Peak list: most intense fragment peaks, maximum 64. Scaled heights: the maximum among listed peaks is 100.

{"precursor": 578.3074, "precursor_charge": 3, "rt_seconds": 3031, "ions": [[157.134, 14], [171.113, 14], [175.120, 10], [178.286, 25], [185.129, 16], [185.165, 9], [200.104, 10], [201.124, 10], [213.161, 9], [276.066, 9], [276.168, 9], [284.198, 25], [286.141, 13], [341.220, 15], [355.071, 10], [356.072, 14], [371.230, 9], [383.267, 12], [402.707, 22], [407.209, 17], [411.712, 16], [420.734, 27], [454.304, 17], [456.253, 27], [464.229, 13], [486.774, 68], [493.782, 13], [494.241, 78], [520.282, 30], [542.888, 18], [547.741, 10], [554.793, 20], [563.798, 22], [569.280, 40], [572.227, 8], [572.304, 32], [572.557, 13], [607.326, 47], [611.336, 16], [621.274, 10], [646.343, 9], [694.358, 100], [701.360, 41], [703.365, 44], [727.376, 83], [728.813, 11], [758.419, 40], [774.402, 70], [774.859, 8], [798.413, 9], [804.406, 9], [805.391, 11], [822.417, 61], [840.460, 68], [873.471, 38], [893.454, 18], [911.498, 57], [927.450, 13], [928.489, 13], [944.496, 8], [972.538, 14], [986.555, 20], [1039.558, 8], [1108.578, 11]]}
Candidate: VVRGDAELAQSISMTR
Certainty: confident, 99%
Next best: nothing close
Modified residues: none
Monoisotopic mass: 1731.8938 Da
Matched intensity: 54%
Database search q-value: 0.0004
Protein's organism: Escherichia coli
Observed mass: 1731.900 Da
Residues the ladder does not order: V1-E7
Ion assignments: 157.134 -> internal LA-28 | 175.120 -> y(1) | 185.129 -> internal LA | 200.104 -> internal AQ | 201.124 -> internal SI | 276.168 -> y(2) | 402.707 -> y(7)-18^2 | 407.209 -> y(3) | 411.712 -> y(7)^2 | 420.734 -> b(8)^2 | 456.253 -> b(9)^2 | 494.241 -> y(4) | 520.282 -> b(10)^2 | 554.793 -> b(11)-18^2 | 563.798 -> b(11)^2 | 572.304 -> p-18^3 | 607.326 -> y(5) | 611.336 -> b(12)-18^2 | 694.358 -> y(6) | 727.376 -> b(7) | 804.406 -> y(7)-18 | 805.391 -> y(7)-17 | 822.417 -> y(7) | 840.460 -> b(8) | 893.454 -> y(8) | 911.498 -> b(9) | 1039.558 -> b(10) | 1108.578 -> b(11)-18

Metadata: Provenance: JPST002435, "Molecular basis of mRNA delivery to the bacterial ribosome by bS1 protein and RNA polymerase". The sample originates from Escherichia coli. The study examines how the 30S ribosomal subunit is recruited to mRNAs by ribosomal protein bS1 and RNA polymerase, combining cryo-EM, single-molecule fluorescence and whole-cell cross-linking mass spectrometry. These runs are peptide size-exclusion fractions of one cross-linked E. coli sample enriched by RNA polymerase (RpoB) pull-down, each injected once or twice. Recorded for this sample: fraction: peptide SEC fraction 11. Digestion of the proteins employed trypsin. Mass spectrometer: Orbitrap Fusion Lumos. Fragmentation method: HCD.